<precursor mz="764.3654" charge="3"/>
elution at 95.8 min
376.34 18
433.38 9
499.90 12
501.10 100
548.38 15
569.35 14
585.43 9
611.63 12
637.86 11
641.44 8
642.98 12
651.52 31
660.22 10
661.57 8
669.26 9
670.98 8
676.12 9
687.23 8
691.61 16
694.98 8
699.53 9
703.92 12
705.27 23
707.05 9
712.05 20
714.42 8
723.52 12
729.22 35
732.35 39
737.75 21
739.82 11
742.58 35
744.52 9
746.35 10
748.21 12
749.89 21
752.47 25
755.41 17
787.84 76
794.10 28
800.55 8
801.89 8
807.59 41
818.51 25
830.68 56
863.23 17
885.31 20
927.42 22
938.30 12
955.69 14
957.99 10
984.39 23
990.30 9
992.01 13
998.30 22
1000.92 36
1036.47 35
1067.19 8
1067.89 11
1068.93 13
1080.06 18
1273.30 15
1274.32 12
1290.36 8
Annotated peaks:
| m/z | ion |
|---|---|
| 501.10 | y5-H2O |
| 585.43 | b3 |
| 651.52 | b10++ |
| 670.98 | b11-H2O++ |
| 687.23 | y7-H2O |
| 705.27 | y7 |
| 794.10 | b13++ |
| 818.51 | y8 |
| 885.31 | b6 |
| 990.30 | y10 |
| 992.01 | b17-H2O++ |
| 998.30 | b7 |
| 1000.92 | b17++ |
| 1036.47 | b18++ |
| 1080.06 | b19++ |
Best candidate: (tmt)-NLQDGQISDTGDLGEDIASN
Match confidence: 90%
PTMs: a TMT 6/10/11-plex tag on the N-terminus; Theoretical neutral mass: 2290.0764 Da; Bond coverage: 9 of 19; Neutral mass: 2290.074 Da; Stretches of unproven order: N1-Q3, D4-Q6, S8-T10, G11-D12, G14-I17

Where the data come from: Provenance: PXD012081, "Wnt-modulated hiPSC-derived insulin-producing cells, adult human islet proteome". Species of origin: Homo sapiens. The sample: run type: fraction series; material: hiPSC-derived pancreatic endocrine cells and adult pancreatic islets (mixed in TMT pool); extract: basic pH reversed-phase peptide fraction. The proteins were cleaved with trypsin. These are CID spectra acquired on Orbitrap Fusion. Fragment tolerance: 0.5 m/z.